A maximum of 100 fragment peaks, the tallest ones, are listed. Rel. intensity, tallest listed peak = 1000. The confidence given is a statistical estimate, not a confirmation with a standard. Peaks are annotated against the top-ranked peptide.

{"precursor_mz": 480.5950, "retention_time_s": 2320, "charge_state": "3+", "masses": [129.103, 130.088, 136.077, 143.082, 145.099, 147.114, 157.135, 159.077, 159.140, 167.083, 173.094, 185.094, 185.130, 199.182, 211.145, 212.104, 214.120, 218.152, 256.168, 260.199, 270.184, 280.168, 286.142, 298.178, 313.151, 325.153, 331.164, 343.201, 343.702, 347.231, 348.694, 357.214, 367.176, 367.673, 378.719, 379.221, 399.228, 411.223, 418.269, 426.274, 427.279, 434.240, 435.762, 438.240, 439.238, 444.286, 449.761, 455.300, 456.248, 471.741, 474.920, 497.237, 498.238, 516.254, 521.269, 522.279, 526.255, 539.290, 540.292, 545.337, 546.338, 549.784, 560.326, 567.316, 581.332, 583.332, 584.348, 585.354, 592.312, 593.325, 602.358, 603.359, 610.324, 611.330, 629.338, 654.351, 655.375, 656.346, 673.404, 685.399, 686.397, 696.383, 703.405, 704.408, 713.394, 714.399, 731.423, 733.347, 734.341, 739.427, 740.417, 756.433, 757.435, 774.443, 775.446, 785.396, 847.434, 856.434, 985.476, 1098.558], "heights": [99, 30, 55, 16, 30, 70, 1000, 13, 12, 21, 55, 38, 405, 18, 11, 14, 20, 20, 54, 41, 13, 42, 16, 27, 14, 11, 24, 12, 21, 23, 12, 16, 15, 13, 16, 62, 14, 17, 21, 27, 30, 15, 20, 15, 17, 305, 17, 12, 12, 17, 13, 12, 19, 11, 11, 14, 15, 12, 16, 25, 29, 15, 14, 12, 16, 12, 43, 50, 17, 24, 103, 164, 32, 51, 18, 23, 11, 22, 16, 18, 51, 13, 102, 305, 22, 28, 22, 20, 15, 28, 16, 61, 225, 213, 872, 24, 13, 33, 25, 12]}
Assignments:
  147.11 y1
  411.22 y3
  526.26 y4
  654.35 y5
  785.40 y6
  856.43 y7
  985.48 y8
  1098.56 y9
  549.78 y9 2+
  656.35 y12 2+
  455.30 b5
  584.35 b6
  655.38 b7
  129.10 y1-H2O
  130.09 y1-NH3
  567.32 b6-NH3
  474.92 parent-NH3 3+
  136.08 immonium Y
Putative peptide: KAAALEAMKDYTK
P(correct): 0.90
Modified residues: none | Elemental formula: C63H106N16O20S | Calculated monoisotopic mass: 1438.7490 Da | Explained intensity: 9% | Backbone bonds with an ion: 9 of 12 | Source protein: Stress-induced-phosphoprotein 1 (STIP1, P31948) | Organism: Homo sapiens | Residues the ladder does not order: Y11-T12

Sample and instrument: The biological material was derived from Homo sapiens. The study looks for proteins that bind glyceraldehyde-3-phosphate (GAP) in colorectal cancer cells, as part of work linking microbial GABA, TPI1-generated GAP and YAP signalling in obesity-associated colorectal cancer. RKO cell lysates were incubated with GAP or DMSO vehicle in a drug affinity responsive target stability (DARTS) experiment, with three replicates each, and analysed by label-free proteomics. Recorded for this sample: strain: RKO; material: cell lysate; health: colorectal cancer; treatment: glyceraldehyde 3-phosphate. Enzyme used for proteolysis: trypsin. For these measurements the instrument was Orbitrap Fusion Lumos and fragmentation was done by HCD.